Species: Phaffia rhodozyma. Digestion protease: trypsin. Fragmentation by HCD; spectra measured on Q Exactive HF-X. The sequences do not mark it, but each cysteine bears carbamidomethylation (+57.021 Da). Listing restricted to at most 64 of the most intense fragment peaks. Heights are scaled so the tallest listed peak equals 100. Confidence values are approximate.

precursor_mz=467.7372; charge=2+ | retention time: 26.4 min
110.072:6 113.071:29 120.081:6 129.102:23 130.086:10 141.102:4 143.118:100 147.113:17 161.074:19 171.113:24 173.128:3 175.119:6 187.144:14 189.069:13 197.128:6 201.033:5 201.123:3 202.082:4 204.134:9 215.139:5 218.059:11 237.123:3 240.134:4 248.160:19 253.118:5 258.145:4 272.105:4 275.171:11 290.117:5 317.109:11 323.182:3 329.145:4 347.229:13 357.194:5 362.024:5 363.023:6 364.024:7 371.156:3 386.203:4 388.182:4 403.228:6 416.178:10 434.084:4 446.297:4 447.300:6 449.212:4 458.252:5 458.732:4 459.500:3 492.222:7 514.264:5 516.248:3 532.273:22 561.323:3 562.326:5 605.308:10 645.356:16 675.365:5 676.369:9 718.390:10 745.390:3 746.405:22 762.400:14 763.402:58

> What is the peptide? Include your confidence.
GMTLEQAGK
Confidence in the match: 99%
Alternatives: nothing close

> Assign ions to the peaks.
mz,ion
147.113,y1
204.134,y2
275.171,y3
403.228,y4
532.273,y5
645.356,y6
323.182,y6 2+
746.405,y7
189.069,b2
290.117,b3
129.102,y1-H2O
130.086,y1-NH3
258.145,y3-NH3
386.203,y4-NH3
514.264,y5-H2O
272.105,b3-H2O
161.074,a2
458.732,p-H2O 2+
329.145,int. EQA

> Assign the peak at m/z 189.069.
m/z 189.069 is b2: the first 2 residues (GM), charge 1+.

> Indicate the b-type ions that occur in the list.
b2 and b3.

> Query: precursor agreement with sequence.
Computed m/z 467.7368, giving +0.9 ppm error.

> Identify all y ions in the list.
y1, y2, y3, y4, y5, y6 and y7.